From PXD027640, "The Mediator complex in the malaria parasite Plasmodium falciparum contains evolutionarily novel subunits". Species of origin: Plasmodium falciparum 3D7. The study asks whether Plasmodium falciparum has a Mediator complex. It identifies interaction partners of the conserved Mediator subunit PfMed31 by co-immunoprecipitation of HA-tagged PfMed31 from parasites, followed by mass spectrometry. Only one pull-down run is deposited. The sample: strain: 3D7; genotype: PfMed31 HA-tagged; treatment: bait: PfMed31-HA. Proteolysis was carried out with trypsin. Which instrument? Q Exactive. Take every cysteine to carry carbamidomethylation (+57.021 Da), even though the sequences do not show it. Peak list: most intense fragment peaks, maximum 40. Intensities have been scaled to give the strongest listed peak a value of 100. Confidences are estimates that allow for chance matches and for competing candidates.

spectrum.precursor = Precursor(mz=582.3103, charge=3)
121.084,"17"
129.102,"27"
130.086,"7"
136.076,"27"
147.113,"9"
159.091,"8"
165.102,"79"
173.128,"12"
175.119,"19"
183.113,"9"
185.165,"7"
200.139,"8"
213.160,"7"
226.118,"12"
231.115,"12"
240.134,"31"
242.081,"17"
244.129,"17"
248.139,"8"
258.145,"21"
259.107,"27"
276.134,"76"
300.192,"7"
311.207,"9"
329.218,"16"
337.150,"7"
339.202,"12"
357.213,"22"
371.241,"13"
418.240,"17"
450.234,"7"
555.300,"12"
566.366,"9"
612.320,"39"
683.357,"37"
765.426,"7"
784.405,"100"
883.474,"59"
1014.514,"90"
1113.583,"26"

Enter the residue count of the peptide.
Peptide length = 17 residues.

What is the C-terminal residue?
R, that is, arginine.

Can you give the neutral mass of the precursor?
The expression (m/z − 1.00728) × 3 evaluates to 1743.909 Da.

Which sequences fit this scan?
FQVGSLVMVTAGHSVGR - 99%

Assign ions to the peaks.
175.119 y1, 185.165 LV-CO internal, 213.160 LV internal, 226.118 VGS-H2O internal, 231.115 VM internal, 240.134 GSL-H2O internal, 244.129 VGS internal, 248.139 a2, 258.145 GSL internal, 259.107 b2-NH3, 276.134 b2, 300.192 SLV internal, 357.213 VGSL internal, 418.240 y4, 555.300 y5, 612.320 y6, 683.357 y7, 784.405 y8, 883.474 y9, 1014.514 y10, 1113.583 y11

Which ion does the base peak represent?
The ion observed at m/z 784.405 is y8. It represents the last 8 residues (TAGHSVGR), charge 1+.

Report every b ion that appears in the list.
b2.

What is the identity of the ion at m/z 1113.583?
m/z: 1113.583 | Ion: y11 | Description: the last 11 residues (VMVTAGHSVGR), charge 1+